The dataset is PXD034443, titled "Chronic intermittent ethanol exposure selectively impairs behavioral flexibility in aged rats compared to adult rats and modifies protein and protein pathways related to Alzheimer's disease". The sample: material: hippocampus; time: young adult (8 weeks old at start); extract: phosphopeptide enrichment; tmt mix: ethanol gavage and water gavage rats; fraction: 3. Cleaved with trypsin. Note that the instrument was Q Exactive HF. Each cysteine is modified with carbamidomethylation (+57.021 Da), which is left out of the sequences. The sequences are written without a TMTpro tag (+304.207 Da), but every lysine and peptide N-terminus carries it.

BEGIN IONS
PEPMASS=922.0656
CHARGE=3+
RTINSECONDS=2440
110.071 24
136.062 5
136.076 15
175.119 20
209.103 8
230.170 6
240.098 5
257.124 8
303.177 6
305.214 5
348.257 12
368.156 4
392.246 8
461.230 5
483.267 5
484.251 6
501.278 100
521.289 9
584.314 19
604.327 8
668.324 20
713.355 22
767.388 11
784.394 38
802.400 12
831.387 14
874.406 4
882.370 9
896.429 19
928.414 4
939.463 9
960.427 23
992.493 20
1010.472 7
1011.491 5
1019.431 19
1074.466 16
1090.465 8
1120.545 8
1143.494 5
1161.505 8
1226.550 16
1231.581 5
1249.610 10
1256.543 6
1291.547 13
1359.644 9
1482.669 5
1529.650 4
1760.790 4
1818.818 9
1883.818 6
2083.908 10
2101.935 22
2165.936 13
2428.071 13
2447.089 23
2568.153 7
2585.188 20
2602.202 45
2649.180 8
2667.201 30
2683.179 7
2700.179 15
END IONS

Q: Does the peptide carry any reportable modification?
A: The answer is yes: oxidation on M3 and phosphorylation on T16.

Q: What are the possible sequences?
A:
#1 SEM(+15.99)YENSEQQQAHAET(+79.97)PTQR | confident

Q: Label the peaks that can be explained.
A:
  110.071 imm. H
  136.076 imm. Y
  175.119 y1
  209.103 AH internal
  257.124 QQ internal
  303.177 y2
  305.214 tag ion
  392.246 b1
  461.230 y8-98^2
  483.267 y4-18
  484.251 y4-17
  501.278 y4
  521.289 b2
  584.314 y5-98
  604.327 b3-64
  668.324 b3
  713.355 y6-98
  767.388 b4-64
  784.394 y7-98
  831.387 b4
  882.370 y7
  896.429 b5-64
  960.427 b5
  992.493 y9-98
  1010.472 b6-64
  1019.431 y8
  1074.466 b6
  1090.465 y9
  1120.545 y10-98
  1143.494 b7-18
  1161.505 b7
  1226.550 b8-64
  1482.669 b10-64
  1529.650 b10-17
  1818.818 b13-64
  2165.936 b16-98

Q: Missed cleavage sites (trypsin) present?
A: There are none.

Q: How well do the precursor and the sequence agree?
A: The expected m/z is 922.0662, making the error -0.7 ppm.

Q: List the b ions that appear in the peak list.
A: b1, b2, b3, b4, b5, b6 and b7.

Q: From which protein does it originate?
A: Reticulon-3 (Rtn3, Q6RJR6), residues 488 to 507.